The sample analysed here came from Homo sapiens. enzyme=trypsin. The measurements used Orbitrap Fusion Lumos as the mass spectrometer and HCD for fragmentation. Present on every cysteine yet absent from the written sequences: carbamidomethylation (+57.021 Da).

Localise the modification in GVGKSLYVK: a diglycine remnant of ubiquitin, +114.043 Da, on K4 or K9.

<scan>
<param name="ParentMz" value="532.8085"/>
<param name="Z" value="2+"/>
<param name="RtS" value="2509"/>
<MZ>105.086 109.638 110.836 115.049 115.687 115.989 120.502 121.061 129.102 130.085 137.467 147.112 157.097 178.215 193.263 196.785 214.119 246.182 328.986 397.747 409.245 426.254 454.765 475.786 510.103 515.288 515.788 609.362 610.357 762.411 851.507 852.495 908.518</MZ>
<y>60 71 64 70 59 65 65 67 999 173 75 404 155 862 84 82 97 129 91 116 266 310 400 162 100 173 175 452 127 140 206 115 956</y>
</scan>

It is on K4, making the peptide GVGK[GG]SLYVK. Supporting ion data: y(1) at 147.112, y(3) at 409.245 and y(5) at 609.362. Fit: K4, not K9.

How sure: 0.99
Fragment assignments:
| m/z | ion |
|---|---|
| 129.10 | a(2) |
| 908.52 | y(7) |
| 609.36 | y(5) |
| 147.11 | y(1) |
| 454.77 | y(7)^2+ |
| 426.25 | y(6)^2+ |
| 409.25 | y(3) |
| 851.51 | y(6) |
| 130.09 | y(1)-NH3 |
| 157.10 | b(2) |
| 246.18 | y(2) |
| 214.12 | b(3) |